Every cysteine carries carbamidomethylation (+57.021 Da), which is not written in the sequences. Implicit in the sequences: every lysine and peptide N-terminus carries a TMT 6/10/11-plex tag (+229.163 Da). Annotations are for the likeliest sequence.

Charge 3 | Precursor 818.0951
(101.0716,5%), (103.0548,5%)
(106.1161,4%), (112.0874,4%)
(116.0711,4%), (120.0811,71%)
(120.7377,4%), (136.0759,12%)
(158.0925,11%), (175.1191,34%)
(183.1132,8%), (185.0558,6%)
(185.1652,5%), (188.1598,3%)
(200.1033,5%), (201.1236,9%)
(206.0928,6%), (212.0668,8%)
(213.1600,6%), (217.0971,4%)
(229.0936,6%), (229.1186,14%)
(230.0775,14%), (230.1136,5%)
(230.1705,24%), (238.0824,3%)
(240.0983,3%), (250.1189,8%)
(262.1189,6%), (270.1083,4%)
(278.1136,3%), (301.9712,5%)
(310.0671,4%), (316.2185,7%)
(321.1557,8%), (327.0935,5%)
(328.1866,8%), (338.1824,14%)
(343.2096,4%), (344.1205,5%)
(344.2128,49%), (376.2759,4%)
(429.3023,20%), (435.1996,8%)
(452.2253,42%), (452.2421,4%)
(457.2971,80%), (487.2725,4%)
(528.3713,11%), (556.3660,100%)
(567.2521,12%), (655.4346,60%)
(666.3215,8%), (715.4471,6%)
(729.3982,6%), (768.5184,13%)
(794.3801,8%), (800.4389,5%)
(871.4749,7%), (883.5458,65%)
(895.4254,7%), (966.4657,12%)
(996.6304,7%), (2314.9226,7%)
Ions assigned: y1 +R at 175.1191; y2 +Y at 338.1824; y3 +N at 452.2253; y4 +D at 567.2521; y5 +V at 666.3215; y6 +Q at 794.3801; y7 +T at 895.4254; y8 +A at 966.4657; b1 +N at 344.2128; b2 +L at 457.2971; b3 +V at 556.3660; b4 +V at 655.4346; b5 +L at 768.5184; b6 +D at 883.5458; b7 +L at 996.6304; y1-17 at 158.0925; y2-17 at 321.1557; y3-17 at 435.1996; a1 at 316.2185; a2 at 429.3023; a3 at 528.3713; internal LV-28 at 185.1652; internal LD-28 at 201.1236; internal LV at 213.1600; internal NN at 229.0936; internal LD at 229.1186; internal ND at 230.0775; internal TQ at 230.1136; internal NY-28 at 250.1189; internal FN at 262.1189; internal NY at 278.1136; internal VLD at 328.1866; internal NND at 344.1205; imm Q at 101.0716; imm R-17 at 112.0874; imm F at 120.0811; imm Y at 136.0759; cleaved tag at 230.1705
Match: NLVVLDLFNNDATQVDNYR (0.99)
Monoisotopic mass: 2451.2597 Da; Cleavages seen: 15 of 18; Precursor neutral mass: 2451.263 Da

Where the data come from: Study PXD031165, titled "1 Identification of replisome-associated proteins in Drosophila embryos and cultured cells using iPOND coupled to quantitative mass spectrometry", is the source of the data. This one is from Drosophila melanogaster. Sample details: material: whole embryos; time: 3-5 h after egg laying (post-MZT); extract: iPOND streptavidin pull-down of EdU-labelled nascent chromatin; multiplexed conditions: EdU pulse and thymidine chase replicates. Digestion was done with trypsin. Method used for fragmentation: HCD.